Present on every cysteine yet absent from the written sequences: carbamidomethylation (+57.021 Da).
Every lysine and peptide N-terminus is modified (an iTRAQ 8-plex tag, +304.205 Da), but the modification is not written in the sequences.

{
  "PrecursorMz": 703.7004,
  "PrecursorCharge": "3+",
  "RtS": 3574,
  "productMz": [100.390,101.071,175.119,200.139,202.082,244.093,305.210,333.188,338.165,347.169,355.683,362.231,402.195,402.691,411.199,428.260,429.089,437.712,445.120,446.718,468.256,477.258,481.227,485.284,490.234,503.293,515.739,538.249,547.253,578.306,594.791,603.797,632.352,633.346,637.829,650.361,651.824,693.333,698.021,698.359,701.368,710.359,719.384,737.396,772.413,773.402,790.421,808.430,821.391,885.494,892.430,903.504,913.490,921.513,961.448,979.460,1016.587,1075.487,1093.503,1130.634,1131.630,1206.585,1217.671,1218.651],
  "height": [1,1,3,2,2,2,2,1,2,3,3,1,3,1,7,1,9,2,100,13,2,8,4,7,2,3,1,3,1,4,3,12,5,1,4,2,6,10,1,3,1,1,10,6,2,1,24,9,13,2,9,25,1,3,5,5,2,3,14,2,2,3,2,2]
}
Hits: unidentified

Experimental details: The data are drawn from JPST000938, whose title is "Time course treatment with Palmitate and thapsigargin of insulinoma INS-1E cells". The sample derives from Rattus rattus. Conditions of this sample: material: INS-1E insulinoma cells; strain: INS-1E. Digest: trypsin. Mass spectrometer LTQ Orbitrap Velos, fragmentation HCD.